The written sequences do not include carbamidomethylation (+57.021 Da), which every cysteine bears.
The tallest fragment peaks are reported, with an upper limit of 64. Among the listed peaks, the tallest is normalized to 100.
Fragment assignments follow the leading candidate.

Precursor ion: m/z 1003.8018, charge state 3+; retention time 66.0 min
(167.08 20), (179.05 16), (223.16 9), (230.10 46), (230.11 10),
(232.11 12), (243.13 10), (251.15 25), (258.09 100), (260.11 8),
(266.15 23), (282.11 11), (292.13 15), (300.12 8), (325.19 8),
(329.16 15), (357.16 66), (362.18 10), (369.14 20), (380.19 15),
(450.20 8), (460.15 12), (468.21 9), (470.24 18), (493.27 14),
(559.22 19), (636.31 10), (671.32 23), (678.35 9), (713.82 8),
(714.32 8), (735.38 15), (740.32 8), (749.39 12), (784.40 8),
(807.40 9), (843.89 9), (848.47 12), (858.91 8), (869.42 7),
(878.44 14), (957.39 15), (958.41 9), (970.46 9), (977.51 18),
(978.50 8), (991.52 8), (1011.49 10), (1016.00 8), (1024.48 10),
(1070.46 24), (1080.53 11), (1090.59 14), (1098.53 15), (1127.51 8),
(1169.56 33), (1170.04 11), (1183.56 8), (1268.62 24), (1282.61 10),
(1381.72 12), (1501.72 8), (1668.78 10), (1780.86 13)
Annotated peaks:
357.16,internal-PCV
1169.56,y11
1268.62,y12
671.32,y5
559.22,b5
470.24,internal-PCVL
179.05,y1
292.13,y2
1098.53,y10
380.19,internal-EHI
493.27,internal-ELHL
1381.72,y13
460.15,b4
282.11,b3-H2O
1080.53,y10-H2O
1170.04,b23^2
362.18,internal-EHI-H2O
970.46,y8
300.12,b3
784.40,y6
Best candidate: SDPCVLTQTSESGEHIVAGAGELHLEIC
Assignment confidence: probable, 90%
Modified residues: only the fixed ones
Chemical formula: C125H201N35O47S2
Precursor mass error: -0.7 ppm
Explained intensity: 36%
Bonds covered: 12 of 27
Protein match: Elongation factor 2 (MMYC01_204380, A0A175W8E2)
Organism: Madurella mycetomatis
Measured neutral mass: 3008.384 Da
Termini: one end was not made by the enzyme

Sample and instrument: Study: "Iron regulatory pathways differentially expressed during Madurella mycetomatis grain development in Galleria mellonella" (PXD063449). Source organism: Madurella mycetomatis. Experimental condition: strain: MM55; material: mycelia; treatment: iron limitation; time: 7 days; medium: iron-deplete yeast nitrogen base with glucose and glutamine, pH 6.5; extract: SDS lysate, FASP tryptic digest. Proteolysis: trypsin. Measured on Q Exactive (HCD).